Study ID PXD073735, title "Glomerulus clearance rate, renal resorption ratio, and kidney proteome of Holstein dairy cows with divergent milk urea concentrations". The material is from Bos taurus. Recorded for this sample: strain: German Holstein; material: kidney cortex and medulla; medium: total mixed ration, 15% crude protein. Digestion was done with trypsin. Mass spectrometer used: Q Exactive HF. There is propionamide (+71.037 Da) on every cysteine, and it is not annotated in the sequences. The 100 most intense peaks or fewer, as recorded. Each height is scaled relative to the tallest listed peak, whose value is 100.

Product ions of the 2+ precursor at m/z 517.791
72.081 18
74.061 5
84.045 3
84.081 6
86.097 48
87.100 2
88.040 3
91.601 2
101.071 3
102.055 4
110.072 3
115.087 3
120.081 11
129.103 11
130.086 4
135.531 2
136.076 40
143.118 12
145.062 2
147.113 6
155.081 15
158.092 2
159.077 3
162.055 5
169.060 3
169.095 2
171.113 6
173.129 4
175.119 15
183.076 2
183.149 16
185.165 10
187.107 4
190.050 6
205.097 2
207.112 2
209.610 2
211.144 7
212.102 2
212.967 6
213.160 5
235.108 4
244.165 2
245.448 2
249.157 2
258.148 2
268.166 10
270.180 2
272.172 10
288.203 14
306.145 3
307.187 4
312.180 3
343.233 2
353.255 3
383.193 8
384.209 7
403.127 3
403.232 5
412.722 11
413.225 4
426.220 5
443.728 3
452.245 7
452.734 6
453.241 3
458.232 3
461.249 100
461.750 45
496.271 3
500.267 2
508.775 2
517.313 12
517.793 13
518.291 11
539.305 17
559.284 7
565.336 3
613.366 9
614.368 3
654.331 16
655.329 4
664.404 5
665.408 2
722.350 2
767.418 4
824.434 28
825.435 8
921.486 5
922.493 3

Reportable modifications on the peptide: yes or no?
No reportable modification.

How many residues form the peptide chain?
A total of 9 residues.

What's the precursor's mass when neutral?
1033.567 Da, calculated as (m/z − 1.00728) × 2.

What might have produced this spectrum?
LPGLDLNHR, probability 99%

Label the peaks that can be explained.
y1 at 175.119; y2 at 312.180; y3 at 426.220; y4 at 539.305; y5 at 654.331; y6 at 767.418; y6 2+ at 384.209; y7 at 824.434; y7 2+ at 412.722; y8 at 921.486; y8 2+ at 461.249; b2 at 211.144; b3 at 268.166; b5 at 496.271; y1-NH3 at 158.092; y8-H2O 2+ at 452.245; y8-NH3 2+ at 452.734; a2 at 183.149; prec 2+ at 517.793; internal-GL-CO at 143.118; internal-PG at 155.081; internal-GL at 171.113; internal-PGLD at 383.193; imm(L/I) at 86.097; imm(D) at 88.040; imm(H) at 110.072; imm(L/I) 13C at 87.100; y7 2+ 13C at 413.225; y8 2+ 13C at 461.750; prec 2+ 13C at 518.291; y5 13C at 655.329; y7 13C at 825.435; y8 13C at 922.493